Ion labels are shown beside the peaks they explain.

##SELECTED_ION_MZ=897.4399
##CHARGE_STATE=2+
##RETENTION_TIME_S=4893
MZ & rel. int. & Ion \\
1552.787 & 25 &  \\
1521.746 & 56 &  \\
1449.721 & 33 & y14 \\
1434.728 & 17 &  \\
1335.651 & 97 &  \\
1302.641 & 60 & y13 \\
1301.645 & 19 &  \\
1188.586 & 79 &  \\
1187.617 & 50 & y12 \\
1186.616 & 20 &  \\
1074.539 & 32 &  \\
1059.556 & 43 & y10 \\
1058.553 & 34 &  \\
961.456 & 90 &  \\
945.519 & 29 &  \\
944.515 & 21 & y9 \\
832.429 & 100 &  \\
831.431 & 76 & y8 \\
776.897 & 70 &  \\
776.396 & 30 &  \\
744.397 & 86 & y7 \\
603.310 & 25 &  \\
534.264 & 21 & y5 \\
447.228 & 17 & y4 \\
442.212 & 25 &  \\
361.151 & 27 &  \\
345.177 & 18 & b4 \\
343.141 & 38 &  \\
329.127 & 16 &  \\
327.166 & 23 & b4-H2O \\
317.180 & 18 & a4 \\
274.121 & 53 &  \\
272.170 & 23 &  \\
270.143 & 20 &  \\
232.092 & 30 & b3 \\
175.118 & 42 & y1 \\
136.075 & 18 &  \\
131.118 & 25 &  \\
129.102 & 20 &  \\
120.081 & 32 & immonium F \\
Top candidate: SGSLFDGAN(deam)LSPLSGQSR
Confidence in the match: 70%
Runners-up: SGSLFDGANLSPLSGQSR with an M+1 precursor 20%

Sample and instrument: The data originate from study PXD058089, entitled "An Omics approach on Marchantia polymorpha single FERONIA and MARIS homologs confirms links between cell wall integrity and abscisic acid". Species of origin: Marchantia polymorpha. The sample: run type: fraction series; material: thallus with rhizoids; pooled conditions: Tak-1, Tak-2, Mpfer-1, Mpmri-1; extract: strong cation exchange fractionation; fraction: SCX fraction 8. Cleavage enzyme: trypsin. Instrument used: Q Exactive Plus. Fragmentation used: HCD.